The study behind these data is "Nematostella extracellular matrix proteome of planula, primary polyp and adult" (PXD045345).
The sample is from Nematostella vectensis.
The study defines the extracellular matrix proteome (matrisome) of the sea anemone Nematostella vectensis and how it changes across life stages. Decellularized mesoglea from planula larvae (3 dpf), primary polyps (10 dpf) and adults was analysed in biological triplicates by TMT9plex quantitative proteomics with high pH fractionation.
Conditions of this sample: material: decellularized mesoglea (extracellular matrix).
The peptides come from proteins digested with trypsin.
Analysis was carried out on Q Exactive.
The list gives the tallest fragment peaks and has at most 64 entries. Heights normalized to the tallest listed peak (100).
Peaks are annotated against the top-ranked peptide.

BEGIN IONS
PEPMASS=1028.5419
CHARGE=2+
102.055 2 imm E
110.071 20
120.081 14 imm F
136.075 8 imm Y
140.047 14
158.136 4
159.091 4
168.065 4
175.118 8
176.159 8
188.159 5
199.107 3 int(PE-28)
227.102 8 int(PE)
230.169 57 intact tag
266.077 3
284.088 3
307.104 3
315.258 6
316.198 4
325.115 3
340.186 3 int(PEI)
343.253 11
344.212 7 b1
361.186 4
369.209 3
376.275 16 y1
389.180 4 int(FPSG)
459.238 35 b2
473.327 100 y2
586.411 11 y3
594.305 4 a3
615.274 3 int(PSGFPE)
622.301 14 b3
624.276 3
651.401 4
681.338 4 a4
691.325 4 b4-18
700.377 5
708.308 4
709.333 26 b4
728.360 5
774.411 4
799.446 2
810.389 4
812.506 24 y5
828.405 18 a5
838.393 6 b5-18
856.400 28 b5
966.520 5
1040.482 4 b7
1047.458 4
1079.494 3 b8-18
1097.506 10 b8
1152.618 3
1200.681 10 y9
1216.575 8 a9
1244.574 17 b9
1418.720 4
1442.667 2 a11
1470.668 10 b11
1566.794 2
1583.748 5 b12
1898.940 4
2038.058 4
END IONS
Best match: [+229.1629]-NDYSFPSGFPEIPK[+229.1629] (99%)
PTMs: a TMT 6/10/11-plex tag on the N-terminus and a TMT 6/10/11-plex tag on K14 | Mass error: -1.3 ppm | Share of listed intensity explained: 74% | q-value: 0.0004 | Protein match: non-specific serine/threonine protein kinase (NEMVEDRAFT_v1g84740, A7RKQ3) | Residues: 225-238 | Protein's organism: Nematostella vectensis | Observed mass: 2055.069 Da